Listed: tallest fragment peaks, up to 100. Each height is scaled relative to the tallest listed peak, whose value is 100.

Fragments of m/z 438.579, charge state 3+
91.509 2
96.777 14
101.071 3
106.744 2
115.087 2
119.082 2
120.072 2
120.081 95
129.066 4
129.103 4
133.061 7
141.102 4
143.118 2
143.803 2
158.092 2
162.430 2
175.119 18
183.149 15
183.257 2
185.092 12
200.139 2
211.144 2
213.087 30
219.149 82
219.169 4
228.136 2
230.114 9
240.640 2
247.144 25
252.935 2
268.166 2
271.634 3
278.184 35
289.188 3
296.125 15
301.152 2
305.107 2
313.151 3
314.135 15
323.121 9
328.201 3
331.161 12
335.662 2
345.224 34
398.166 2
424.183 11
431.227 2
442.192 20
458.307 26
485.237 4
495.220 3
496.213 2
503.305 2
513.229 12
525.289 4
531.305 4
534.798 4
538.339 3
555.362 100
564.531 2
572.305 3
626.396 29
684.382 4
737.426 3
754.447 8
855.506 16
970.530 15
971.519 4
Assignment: FVPDTQAPLGIR
Certainty: almost certain, 99%
Other contenders: none close
Modifications: none | Chemical formula: C60H96N16O17 | Calculated mass: 1312.7139 Da | Bonds covered: 9 of 11 | Protein match: Phenylalanine--tRNA ligase beta subunit (pheT, Q8XE32) | Protein positions: 576-587 | Neutral mass: 1312.715 Da | Order not fixed by the main ion series: F1-V2, G10-I11
Peak annotations:
| m/z | ion |
|---|---|
| 101.071 | imm(Q) |
| 120.081 | imm(F) |
| 158.092 | y1-17 |
| 175.119 | y1 |
| 183.149 | int(PL-28) |
| 185.092 | int(PD-28) |
| 211.144 | int(PL) |
| 213.087 | int(PD) |
| 219.149 | a2 |
| 230.114 | int(TQ) |
| 247.144 | b2 |
| 268.166 | int(PLG) |
| 278.184 | y5^2 |
| 296.125 | int(PDT-18) |
| 301.152 | int(TQA) |
| 314.135 | int(PDT) |
| 328.201 | y3-17 |
| 345.224 | y3 |
| 442.192 | int(PDTQ) |
| 458.307 | y4 |
| 513.229 | int(PDTQA) |
| 525.289 | y10-18^2 |
| 538.339 | y5-17 |
| 555.362 | y5 |
| 626.396 | y6 |
| 737.426 | y7-17 |
| 754.447 | y7 |
| 855.506 | y8 |
| 970.530 | y9 |

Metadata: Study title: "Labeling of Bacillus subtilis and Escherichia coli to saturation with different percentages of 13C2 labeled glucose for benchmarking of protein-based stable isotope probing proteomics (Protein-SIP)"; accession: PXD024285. Species listed for the study: Escherichia coli and Bacillus subtilis subsp. subtilis 6051-HGW. Recorded for this sample: strain: K12; material: cells; medium: M9 minimal medium with glucose; treatment: glucose-2-13C labeling; dose: 0% 13C2 glucose (natural abundance). Proteolytic enzyme: trypsin. The fragmentation method was HCD, and the measurements were made on Q Exactive Plus.